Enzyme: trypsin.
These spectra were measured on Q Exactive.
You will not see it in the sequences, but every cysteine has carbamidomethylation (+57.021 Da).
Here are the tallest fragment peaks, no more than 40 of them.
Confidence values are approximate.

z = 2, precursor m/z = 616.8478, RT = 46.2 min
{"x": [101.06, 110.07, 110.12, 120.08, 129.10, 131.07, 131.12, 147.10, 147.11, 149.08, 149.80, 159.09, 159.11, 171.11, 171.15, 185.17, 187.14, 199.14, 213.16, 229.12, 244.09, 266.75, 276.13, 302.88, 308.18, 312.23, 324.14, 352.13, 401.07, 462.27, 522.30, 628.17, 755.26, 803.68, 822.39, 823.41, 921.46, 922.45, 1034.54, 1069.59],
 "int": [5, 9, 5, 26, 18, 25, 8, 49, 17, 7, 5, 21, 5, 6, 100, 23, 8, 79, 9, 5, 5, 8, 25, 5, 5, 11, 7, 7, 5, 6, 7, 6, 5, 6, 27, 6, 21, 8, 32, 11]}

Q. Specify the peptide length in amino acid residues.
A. 11 residues in total.

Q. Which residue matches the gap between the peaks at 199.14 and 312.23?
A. The residue matching the gap of 113.09 is leucine or isoleucine (L/I), residue mass 113.08.

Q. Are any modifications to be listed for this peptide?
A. None.

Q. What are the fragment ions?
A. y(1) +K 147.11; y(4) +DFL 522.30; y(7) +DNA 822.39; y(8) +V 921.46; y(9) +L 1034.54; b(2) +VV 199.14; b(3) +L 312.23; y(1)-H2O 129.10; a(2) 171.15; int(VL-CO) 185.17; int(VL) 213.16; imm. F 120.08

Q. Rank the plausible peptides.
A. VVLVDNADFLK (almost certain, 99%)

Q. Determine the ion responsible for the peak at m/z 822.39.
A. The signal at m/z 822.39 is annotated y(7): the last 7 residues (DNADFLK), charge 1+.

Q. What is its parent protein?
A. Lactoylglutathione lyase (GLYI-11, Q948T6), residues 278 to 288; the same sequence is also encoded elsewhere (other genes: 1).